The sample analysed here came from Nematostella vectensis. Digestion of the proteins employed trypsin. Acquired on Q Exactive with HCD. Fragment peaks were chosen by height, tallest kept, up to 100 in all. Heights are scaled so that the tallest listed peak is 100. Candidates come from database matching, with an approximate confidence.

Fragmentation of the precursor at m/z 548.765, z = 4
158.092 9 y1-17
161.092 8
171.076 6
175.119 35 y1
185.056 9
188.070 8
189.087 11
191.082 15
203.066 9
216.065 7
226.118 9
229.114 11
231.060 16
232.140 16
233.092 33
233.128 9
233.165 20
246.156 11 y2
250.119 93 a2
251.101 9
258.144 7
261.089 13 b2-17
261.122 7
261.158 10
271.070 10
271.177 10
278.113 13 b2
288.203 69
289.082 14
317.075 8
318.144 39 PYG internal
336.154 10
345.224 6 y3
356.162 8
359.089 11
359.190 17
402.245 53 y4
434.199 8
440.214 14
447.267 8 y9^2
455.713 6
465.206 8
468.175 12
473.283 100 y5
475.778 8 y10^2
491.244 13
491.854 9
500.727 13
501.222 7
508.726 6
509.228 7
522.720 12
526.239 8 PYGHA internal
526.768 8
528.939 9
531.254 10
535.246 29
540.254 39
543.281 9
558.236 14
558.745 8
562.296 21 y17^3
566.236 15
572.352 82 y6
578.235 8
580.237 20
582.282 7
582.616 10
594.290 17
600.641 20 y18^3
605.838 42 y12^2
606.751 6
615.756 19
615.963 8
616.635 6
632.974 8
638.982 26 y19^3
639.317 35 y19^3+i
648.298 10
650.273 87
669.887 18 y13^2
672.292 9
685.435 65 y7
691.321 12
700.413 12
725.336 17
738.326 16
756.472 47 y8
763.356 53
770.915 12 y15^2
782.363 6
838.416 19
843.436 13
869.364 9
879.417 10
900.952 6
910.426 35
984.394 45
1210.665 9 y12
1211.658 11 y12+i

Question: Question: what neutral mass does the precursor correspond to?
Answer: Subtract 1.00728 from the m/z and multiply the result by 4: 2191.031 Da.

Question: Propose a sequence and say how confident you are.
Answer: {"NYDDGSSDKPYGHALVAGVAR": 0.99}

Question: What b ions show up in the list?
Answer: b2.